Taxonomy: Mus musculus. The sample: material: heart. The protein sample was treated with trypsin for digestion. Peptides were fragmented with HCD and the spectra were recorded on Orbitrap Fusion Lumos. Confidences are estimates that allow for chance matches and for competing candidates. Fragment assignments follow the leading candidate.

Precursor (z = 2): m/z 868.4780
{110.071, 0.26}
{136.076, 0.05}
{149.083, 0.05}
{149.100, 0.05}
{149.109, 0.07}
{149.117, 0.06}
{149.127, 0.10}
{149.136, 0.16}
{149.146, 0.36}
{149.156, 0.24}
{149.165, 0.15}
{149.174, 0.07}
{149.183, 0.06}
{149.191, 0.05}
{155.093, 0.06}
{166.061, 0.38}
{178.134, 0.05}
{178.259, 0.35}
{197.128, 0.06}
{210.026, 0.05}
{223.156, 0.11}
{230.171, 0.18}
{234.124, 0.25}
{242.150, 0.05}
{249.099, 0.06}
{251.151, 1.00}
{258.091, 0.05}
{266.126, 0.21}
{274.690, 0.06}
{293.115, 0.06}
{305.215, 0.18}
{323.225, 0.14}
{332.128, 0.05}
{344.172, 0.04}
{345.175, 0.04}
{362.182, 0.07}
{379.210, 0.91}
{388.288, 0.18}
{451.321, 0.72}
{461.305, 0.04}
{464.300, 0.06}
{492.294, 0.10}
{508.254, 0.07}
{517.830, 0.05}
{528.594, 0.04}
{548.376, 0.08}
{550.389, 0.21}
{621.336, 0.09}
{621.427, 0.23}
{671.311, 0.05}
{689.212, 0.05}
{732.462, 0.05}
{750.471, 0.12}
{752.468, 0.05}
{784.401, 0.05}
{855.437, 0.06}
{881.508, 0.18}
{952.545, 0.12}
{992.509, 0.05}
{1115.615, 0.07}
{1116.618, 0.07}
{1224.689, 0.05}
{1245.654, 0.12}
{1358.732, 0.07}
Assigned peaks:
m/z 451.321: y1
m/z 550.389: y2
m/z 621.427: y3
m/z 750.471: y4
m/z 881.508: y5
m/z 952.545: y6
m/z 1115.615: y7
m/z 251.151: b2
m/z 379.210: b3
m/z 492.294: b4
m/z 621.336: b5
m/z 784.401: b6
m/z 855.437: b7
m/z 732.462: y4-H2O
m/z 362.182: b3-NH3
m/z 223.156: a2
m/z 464.300: a4
m/z 242.150: int. QI
m/z 266.126: int. HQ
m/z 293.115: int. EY
m/z 332.128: int. AME
m/z 508.254: int. HQIE
m/z 110.071: imm H
m/z 136.076: imm Y
m/z 305.215: intact tag
m/z 1116.618: y7 13C
Peptide matches:
1. IHQIEYAMEAVK[TMTpro] | 99%
Chemical formula: C72[13C]7H127N17[15N]2O22S
Monoisotopic mass: 1734.9299 Da
Precursor error: +6.6 ppm
Intensity explained: 56%
Bond coverage: 10 of 11
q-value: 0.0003
From protein: Proteasome subunit alpha type-1 (Psma1, Q9R1P4)
Organism: Mus musculus
Observed mass: 1734.941 Da